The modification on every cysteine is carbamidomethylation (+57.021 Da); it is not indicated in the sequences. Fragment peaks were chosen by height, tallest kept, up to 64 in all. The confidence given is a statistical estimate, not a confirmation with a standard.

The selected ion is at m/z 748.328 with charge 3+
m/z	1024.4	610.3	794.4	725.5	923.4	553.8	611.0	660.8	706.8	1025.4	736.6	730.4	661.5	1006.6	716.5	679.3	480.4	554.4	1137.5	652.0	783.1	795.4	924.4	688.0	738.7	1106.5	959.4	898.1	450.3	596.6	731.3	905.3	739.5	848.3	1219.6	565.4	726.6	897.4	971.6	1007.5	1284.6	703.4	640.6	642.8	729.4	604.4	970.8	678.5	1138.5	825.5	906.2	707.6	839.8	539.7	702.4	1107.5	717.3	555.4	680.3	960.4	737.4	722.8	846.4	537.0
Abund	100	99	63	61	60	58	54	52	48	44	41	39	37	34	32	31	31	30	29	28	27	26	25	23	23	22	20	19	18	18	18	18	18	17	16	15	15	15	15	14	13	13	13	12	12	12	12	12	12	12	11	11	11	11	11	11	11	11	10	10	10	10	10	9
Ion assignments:
- 450.3: y4
- 480.4: b7 2+
- 553.8: b8 2+
- 565.4: y5
- 610.3: b9 2+
- 642.8: y11 2+
- 652.0: b10-H2O 2+
- 660.8: b10 2+
- 679.3: y6
- 680.3: y6 isotope
- 716.5: b11-H2O 2+
- 725.5: b11 2+
- 783.1: b12 2+
- 794.4: y7
- 795.4: y7 isotope
- 839.8: b13 2+
- 846.4: b6
- 897.4: b14 2+
- 923.4: y8
- 924.4: y8 isotope
- 959.4: b7
- 960.4: b7 isotope
- 1006.6: b16 2+
- 1024.4: y9
- 1025.4: y9 isotope
- 1106.5: b8
- 1107.5: b8 isotope
- 1137.5: y10
- 1138.5: y10 isotope
- 1219.6: b9
- 1284.6: y11
Proposed peptide: KECHCMLFLTEDNDFAGR [near certain, 99%]
Elemental formula: C94H143N27O31S3
Calculated mass: 2241.9605 Da
Share of listed intensity explained: 61%
Backbone bonds with an ion: 10 of 17
Protein match: Ferredoxin-thioredoxin reductase catalytic chain, chloroplastic (CHLRE_03g193950v5, A8IWK2)
Species: Chlamydomonas reinhardtii
Order not shown by the fragments: K1-M6, F15-A16, G17-R18

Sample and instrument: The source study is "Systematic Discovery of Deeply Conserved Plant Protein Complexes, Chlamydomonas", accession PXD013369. The analysed material came from Chlamydomonas reinhardtii. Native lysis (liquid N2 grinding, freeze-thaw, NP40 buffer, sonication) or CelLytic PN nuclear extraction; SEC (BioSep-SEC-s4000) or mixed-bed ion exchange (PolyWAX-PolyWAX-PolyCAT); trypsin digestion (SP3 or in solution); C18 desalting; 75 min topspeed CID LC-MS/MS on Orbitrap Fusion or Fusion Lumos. The sample: run type: fraction series; material: whole cells; fraction: 50. The peptides come from proteins digested with trypsin. Which fragmentation method? CID. Fragment m/z values are accurate only to about 0.5.